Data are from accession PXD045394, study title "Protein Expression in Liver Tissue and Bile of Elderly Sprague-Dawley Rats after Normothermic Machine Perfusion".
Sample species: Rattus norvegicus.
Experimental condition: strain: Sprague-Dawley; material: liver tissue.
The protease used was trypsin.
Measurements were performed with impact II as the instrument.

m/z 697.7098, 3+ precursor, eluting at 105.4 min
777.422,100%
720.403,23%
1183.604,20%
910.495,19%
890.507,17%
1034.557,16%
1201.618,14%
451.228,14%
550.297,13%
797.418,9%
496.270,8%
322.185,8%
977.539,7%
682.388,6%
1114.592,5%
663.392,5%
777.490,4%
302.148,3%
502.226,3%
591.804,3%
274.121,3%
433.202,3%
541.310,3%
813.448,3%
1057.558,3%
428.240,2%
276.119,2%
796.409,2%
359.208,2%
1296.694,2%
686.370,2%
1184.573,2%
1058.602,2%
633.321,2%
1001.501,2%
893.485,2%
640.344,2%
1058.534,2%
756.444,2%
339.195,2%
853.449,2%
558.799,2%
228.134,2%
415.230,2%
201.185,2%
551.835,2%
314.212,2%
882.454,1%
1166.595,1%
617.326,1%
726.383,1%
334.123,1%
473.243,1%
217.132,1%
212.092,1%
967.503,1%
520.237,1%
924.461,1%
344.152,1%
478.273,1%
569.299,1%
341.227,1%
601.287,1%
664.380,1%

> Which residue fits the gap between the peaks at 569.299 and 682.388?
They sit 113.089 apart, and that matches leucine or isoleucine (L/I) (residue mass 113.084).

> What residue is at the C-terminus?
Arginine, symbol R.

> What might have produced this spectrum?
GPFPGIIDLFGSIGGLVEFR (0.99)

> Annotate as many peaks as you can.
228.134 int IGG; 302.148 b3; 322.185 y2; 415.230 int FPGI; 451.228 y3; 496.270 int PGIID; 541.310 a6; 550.297 y4; 569.299 b6; 664.380 b7-H2O; 682.388 b7; 720.403 y6; 777.422 y7; 797.418 b8; 890.507 y8; 910.495 b9; 977.539 y9; 1034.557 y10; 1057.558 b10; 1114.592 b11; 1183.604 b12-H2O; 1201.618 b12; 1296.694 b13-H2O

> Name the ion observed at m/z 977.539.
m/z 977.539 represents y9, namely the last 9 residues (SIGGLVEFR), charge 1+.

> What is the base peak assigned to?
m/z 777.422 is identified as y7, representing the last 7 residues (GGLVEFR), charge 1+.